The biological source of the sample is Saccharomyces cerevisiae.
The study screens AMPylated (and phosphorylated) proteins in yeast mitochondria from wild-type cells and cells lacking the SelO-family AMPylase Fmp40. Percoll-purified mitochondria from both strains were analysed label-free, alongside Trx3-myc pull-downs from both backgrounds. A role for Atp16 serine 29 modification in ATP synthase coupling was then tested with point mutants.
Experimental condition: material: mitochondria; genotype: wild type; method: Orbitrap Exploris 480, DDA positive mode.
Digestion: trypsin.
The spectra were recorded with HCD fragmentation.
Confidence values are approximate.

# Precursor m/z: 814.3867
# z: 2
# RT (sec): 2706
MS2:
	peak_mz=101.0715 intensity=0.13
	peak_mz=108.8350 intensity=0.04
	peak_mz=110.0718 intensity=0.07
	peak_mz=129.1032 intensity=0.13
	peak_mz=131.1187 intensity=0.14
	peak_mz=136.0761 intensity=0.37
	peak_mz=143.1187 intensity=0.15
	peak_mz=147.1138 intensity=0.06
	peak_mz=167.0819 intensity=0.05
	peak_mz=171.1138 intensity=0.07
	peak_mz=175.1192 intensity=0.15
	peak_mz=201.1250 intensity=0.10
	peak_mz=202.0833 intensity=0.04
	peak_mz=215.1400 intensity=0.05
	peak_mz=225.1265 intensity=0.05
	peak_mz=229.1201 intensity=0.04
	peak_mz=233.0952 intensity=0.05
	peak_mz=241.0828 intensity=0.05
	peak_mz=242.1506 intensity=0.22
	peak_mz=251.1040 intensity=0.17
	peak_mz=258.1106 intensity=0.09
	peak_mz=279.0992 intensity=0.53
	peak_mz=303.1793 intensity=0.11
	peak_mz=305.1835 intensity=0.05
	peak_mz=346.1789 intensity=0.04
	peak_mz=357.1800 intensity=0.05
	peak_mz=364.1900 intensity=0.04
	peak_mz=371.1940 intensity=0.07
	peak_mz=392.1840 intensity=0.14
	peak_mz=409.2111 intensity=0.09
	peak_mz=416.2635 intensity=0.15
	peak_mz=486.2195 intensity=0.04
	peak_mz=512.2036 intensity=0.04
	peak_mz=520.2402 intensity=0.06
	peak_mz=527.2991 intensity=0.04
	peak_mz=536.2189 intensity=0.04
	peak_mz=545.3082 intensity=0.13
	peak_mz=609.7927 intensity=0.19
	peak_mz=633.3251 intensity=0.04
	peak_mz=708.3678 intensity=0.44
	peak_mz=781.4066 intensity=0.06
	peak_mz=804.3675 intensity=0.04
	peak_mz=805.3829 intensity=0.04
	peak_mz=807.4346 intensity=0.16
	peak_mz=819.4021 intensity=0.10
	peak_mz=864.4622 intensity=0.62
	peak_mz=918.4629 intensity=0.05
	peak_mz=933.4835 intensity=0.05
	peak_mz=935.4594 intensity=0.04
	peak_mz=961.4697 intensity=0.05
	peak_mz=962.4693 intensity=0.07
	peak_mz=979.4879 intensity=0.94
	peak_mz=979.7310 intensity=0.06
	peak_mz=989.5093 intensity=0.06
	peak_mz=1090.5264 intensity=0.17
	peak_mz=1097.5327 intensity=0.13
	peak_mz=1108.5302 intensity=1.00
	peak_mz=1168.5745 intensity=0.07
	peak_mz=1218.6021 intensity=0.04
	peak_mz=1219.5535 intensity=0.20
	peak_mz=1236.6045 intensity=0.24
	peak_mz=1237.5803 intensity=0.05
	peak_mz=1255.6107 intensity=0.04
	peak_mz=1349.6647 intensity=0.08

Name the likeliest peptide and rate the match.
YDLQEN[Deamidated]GVYELQR
Match probability: 0.99

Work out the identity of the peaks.
y9 at 1108.5302, y8 at 979.4879, y7 at 864.4622, b2 at 279.0992, y5 at 708.3678, immonium Y at 136.0761, y10 at 1236.6045, internal LQ at 242.1506, y10-NH3 at 1219.5535, y10-H2O 2+ at 609.7927, y9-H2O at 1090.5264, a2 at 251.1040, y6 at 807.4346, y3 at 416.2635, y1 at 175.1192, b3 at 392.1840, y4 at 545.3082, immonium Q at 101.0715, y2 at 303.1793, internal DL-CO at 201.1250, internal QE at 258.1106, y11 at 1349.6647, internal LQE at 371.1940, y8-NH3 at 962.4693, b4 at 520.2402, internal DLQ at 357.1800, y8-H2O at 961.4697, y4-H2O at 527.2991, internal DLQE at 486.2195, internal DL at 229.1201, precursor-H2O 2+ at 805.3829, a3 at 364.1900

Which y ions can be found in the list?
y1, y2, y3, y4, y5, y6, y7, y8, y9, y10 and y11.

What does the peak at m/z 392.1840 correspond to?
That peak, m/z 392.1840, is b3: the first 3 residues (YDL), charge 1+.

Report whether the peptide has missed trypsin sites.
No.

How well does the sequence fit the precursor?
The error is +3.9 ppm, given a calculated m/z of 814.3836.